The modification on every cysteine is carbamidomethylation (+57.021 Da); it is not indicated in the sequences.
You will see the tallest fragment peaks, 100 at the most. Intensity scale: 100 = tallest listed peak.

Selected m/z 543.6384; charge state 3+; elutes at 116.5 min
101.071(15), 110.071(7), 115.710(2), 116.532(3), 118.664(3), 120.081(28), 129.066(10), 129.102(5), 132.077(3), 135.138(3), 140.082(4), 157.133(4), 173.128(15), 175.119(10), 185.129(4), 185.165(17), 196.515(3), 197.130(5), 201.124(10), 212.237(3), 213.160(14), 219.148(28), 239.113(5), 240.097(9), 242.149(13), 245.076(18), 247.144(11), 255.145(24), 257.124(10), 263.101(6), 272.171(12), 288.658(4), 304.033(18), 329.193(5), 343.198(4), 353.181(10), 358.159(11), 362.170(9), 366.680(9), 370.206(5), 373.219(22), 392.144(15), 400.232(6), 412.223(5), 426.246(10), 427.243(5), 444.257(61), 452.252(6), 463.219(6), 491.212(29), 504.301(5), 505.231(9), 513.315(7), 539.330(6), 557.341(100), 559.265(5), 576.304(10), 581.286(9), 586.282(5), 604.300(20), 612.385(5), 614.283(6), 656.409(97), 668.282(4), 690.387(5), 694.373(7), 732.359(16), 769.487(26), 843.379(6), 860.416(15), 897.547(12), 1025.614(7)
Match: VFDEIQQIVLATPR
Posterior probability: 99%
Not ruled out: none found
Mods: none | Calculated mass: 1627.8934 Da | Precursor error: +0.0 ppm | Matched intensity: 78% | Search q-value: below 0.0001 | Protein: Magnesium transport protein CorA (corA, A0ABN0BCX2) | Residues: 118-131 | Measured neutral mass: 1627.893 Da | Residues whose order the peaks leave open: V1-F2
Marked peaks: immonium Q at 101.071 | immonium F at 120.081 | int(LA-CO) at 157.133 | y1+ at 175.119 | int(LA) at 185.129 | int(IV-CO) at 185.165 | int(IV) at 213.160 | a2+ at 219.148 | int(IQ) at 242.149 | int(DE) at 245.076 | b2+ at 247.144 | y2-NH3+ at 255.145 | int(QQ) at 257.124 | int(FD) at 263.101 | y2+ at 272.171 | int(DEI) at 358.159 | b3+ at 362.170 | int(IQQ) at 370.206 | y3+ at 373.219 | int(FDE) at 392.144 | y4-H2O+ at 426.246 | y4+ at 444.257 | a4+ at 463.219 | b4+ at 491.212 | y9-H2O++ at 504.301 | int(FDEI) at 505.231 | y9++ at 513.315 | y5-H2O+ at 539.330 | y5+ at 557.341 | a5+ at 576.304 | b5-H2O+ at 586.282 | b5+ at 604.300 | y6+ at 656.409 | b6+ at 732.359 | y7+ at 769.487 | b7-NH3+ at 843.379 | b7+ at 860.416 | y8+ at 897.547 | y9+ at 1025.614

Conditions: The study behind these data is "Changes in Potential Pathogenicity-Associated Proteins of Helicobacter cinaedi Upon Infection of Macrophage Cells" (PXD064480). Sample source (organism): Helicobacter cinaedi CCUG 18818 = ATCC BAA-847. Sample details: strain: ATCC BAA-847. The proteins had been digested by trypsin. Measurements were performed with Q Exactive HF as the instrument.